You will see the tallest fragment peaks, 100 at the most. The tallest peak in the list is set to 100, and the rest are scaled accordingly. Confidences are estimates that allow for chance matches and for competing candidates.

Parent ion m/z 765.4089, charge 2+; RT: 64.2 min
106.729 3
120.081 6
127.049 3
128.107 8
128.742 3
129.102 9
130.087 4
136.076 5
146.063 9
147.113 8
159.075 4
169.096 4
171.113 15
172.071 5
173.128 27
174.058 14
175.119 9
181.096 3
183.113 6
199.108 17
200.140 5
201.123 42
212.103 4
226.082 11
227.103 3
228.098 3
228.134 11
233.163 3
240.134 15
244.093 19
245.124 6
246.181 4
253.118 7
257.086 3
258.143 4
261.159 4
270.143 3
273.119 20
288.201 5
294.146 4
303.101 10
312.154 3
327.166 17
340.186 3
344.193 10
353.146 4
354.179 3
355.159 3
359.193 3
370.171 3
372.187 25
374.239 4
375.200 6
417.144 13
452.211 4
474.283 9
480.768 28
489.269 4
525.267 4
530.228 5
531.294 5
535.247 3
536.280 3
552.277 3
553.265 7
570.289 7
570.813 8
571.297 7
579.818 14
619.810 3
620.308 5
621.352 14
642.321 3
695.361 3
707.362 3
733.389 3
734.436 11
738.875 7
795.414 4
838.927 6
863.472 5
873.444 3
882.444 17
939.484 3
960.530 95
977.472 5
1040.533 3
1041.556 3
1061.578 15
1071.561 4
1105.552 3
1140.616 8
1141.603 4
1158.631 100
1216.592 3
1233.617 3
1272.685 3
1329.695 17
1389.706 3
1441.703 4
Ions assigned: 175.119 is y(1) +R; 288.201 is y(2) +L; 474.283 is y(3) +W; 621.352 is y(4) +F; 734.436 is y(5) +I; 863.472 is y(6) +E; 960.530 is y(7) +P; 480.768 is y(7)²⁺; 1061.578 is y(8) +T; 531.294 is y(8)²⁺; 1158.631 is y(9) +P; 579.818 is y(9)²⁺; 1329.695 is y(11) +GN; 201.123 is b(2) +VT; 258.143 is b(3) +G; 372.187 is b(4) +N; 570.289 is b(6) +PT; 1140.616 is y(9)-H2O; 1141.603 is y(9)-NH3; 570.813 is y(9)-H2O²⁺; 707.362 is y(12)-NH3²⁺; 183.113 is b(2)-H2O; 240.134 is b(3)-H2O; 354.179 is b(4)-H2O; 355.159 is b(4)-NH3; 452.211 is b(5)-NH3; 552.277 is b(6)-H2O; 553.265 is b(6)-NH3; 173.128 is a(2); 344.193 is a(4); 159.075 is internal TG; 171.113 is internal PT-CO; 172.071 is internal GN; 181.096 is internal PT-H2O; 199.108 is internal PT; 212.103 is internal NP; 227.103 is internal PE; 233.163 is internal IF-CO; 261.159 is internal IF; 273.119 is internal TGN; 340.186 is internal PEI; 370.171 is internal TGNP; 120.081 is imm(F)
Best candidate: VTGNPTPEIFWLR (0.99)
Formula: C72H108N18O19 | Backbone bonds with an ion: 11 of 12 | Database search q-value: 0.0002 | Protein match: Titin (PSYICH_LOCUS13790, A0A9P0D7V0) | Protein positions: 3153-3165 | Taxon: Psylliodes chrysocephalus | Observed mass: 1528.803 Da | Residues the ladder does not order: V1-T2

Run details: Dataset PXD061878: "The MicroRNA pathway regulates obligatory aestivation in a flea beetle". Species of origin: Psylliodes chrysocephalus. Conditions of this sample: material: whole body, adult females (pool of 4). Protease used: trypsin. Precursors were fragmented using HCD; instrument: Q Exactive.